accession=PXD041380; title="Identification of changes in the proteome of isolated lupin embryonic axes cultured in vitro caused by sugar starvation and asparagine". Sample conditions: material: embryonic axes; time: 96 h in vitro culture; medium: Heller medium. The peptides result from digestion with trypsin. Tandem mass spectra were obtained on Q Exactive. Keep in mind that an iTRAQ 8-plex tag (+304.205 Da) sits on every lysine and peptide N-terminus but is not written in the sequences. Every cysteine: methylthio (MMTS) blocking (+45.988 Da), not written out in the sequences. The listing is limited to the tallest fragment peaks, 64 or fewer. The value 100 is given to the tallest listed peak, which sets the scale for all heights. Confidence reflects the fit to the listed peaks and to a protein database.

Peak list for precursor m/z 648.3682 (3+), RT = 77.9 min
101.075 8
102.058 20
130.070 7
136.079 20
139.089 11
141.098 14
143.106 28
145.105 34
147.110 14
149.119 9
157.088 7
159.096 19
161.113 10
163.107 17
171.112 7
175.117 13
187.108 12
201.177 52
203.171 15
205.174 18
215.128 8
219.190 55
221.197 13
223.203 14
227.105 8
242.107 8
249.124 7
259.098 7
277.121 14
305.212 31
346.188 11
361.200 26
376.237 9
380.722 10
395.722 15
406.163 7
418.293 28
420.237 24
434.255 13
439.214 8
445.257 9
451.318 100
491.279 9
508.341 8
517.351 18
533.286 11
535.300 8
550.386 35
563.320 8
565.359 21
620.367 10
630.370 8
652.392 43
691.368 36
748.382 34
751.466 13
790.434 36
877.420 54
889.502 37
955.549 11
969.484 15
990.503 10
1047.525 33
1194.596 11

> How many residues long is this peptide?
Peptide length = 12 residues.

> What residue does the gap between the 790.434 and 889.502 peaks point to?
It works out to 99.068, which fits valine (V) (residue mass 99.068).

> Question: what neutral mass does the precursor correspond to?
M = (m/z − 1.00728) × 3 = 1942.083 Da.

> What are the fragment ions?
y1	451.318
y2	550.386
b4	691.368
b5	790.434
b6	889.502
int(FEE)	406.163
whole tag	305.212

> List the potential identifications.
SGNQVVFEEVVK [probable]

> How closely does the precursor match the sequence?
The calculated m/z comes out at 648.3734, for an error of -8.1 ppm.

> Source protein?
Putative SGNH hydrolase-type esterase domain-containing protein (Lalb_Chr09g0328001, A0A6A4Q167, Lupinus albus), residues 198 to 209.